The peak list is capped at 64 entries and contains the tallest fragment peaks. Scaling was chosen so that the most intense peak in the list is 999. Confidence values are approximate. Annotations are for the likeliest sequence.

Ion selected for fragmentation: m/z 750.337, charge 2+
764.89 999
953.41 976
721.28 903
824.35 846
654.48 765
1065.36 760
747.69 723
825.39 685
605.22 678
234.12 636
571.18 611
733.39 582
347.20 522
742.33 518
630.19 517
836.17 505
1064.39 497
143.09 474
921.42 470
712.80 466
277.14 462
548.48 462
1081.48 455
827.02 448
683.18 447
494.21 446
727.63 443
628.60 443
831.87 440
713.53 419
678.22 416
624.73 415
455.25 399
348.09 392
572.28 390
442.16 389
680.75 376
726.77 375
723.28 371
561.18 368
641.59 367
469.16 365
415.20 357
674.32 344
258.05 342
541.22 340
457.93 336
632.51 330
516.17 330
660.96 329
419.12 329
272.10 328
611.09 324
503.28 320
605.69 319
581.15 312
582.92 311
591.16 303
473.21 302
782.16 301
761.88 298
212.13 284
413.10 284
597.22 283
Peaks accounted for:
b2	143.09
y2	234.12
b3	272.10
y3	347.20
y7(2+)	413.10
b4	419.12
y4	494.21
y9(2+)	541.22
y6	723.28
y7	824.35
y8	953.41
y9	1081.48
Leading candidate: AAEM(ox)QETNDFLSK
How sure: 0.99
Mods: oxidation on M4; Elemental formula: C62H98N16O25S; Theoretical neutral mass: 1498.6610 Da; Cleavages seen: 9 of 12; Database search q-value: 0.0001; Protein: MazG family protein (Tery_5034, Q10UX8); Organism: Trichodesmium erythraeum; Residues whose order the peaks leave open: N8-D9, S12-K13

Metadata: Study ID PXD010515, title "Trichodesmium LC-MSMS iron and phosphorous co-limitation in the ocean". The sample comes from Trichodesmium erythraeum IMS101. Experimental condition: strain: IMS101. Digested with trypsin. Data were collected on Orbitrap Fusion. Low-resolution MS/MS; allow 0.5 m/z on fragment masses.